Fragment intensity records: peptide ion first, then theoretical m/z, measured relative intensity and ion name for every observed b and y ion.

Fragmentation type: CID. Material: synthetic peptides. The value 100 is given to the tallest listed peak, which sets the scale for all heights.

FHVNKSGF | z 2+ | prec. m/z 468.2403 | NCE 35
651.346	100 (y6)
285.135	91 (b2)
394.706	60 (y7^2+)
552.278	30 (y5)
384.203	25 (b3)
385.701	17 (b7^2+)
166.086	13 (y1)
770.394	8 (b7)
438.235	7 (y4)
626.341	6 (b5)
223.108	4 (y2)
788.405	3 (y7)
310.140	2 (y3)
326.177	2 (y6^2+)
498.246	2 (b4)
713.373	2 (b6)
276.642	1 (y5^2+)
357.190	1 (b6^2+)

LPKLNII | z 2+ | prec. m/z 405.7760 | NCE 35
679.450	100 (b6)
349.234	87 (y6^2+)
697.461	54 (y6)
340.229	53 (b6^2+)
600.408	26 (y5)
132.102	21 (y1)
566.366	20 (b5)
359.229	9 (y3)
211.144	7 (b2)
245.186	6 (y2)
283.687	5 (b5^2+)
452.323	5 (b4)
339.239	4 (b3)
472.313	3 (y4)
226.665	2 (b4^2+)
300.708	1 (y5^2+)

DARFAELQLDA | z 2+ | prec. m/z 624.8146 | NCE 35
580.291	100 (b10^2+)
522.777	79 (b9^2+)
931.463	70 (b8)
466.235	59 (b8^2+)
803.405	57 (b7)
690.321	46 (b6)
1044.547	45 (b9)
559.309	30 (y5)
561.278	26 (b5)
446.225	24 (y4)
318.166	19 (y3)
688.351	11 (y6)
205.082	10 (y2)
343.172	9 (b3)
906.457	7 (y8)
402.206	6 (b7^2+)
567.301	6 (y10^2+)
490.241	5 (b4)
531.783	4 (y9^2+)
759.388	3 (y7)
345.664	2 (b6^2+)
187.071	1 (b2)